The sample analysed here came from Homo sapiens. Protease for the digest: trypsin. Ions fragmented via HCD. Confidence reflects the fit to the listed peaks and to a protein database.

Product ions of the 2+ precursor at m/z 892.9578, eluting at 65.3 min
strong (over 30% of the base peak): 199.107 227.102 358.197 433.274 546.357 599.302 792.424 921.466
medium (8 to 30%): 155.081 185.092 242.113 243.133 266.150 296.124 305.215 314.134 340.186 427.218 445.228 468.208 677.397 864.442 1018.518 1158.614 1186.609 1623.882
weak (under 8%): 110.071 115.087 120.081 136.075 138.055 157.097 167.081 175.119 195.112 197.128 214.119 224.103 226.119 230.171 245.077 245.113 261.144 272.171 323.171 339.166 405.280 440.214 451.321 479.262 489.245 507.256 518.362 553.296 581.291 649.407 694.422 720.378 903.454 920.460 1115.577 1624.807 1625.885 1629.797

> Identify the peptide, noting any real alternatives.
(tmtpro)-QLMDEPPAPGSPEL
Probability correct: 99%
Alternatives: none

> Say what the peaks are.
261.144: y2
358.197: y3
445.228: y4
599.302: y6
864.442: y9
433.274: b1
546.357: b2
677.397: b3
792.424: b4
921.466: b5
1018.518: b6
1115.577: b7
1186.609: b8
243.133: y2-H2O
340.186: y3-H2O
427.218: y4-H2O
581.291: y6-H2O
903.454: b5-H2O
405.280: a1
518.362: a2
649.407: a3
1158.614: a8
155.081: int(PG)
157.097: int(SP-CO)
167.081: int(SP-H2O)
185.092: int(SP)
195.112: int(PP)
199.107: int(EP-CO)
224.103: int(PGS-H2O)
226.119: int(APG)
227.102: int(EP)
242.113: int(PGS)
245.077: int(DE)
266.150: int(PPA)
296.124: int(SPE-H2O)
314.134: int(SPE)
323.171: int(PAPG)
339.166: int(PGSP)
468.208: int(PGSPE)
507.256: int(PPAPGS)
305.215: intact tag

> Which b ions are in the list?
b1, b2, b3, b4, b5, b6, b7 and b8.

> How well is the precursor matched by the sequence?
From the calculated m/z, 892.9566, an error of +1.3 ppm follows.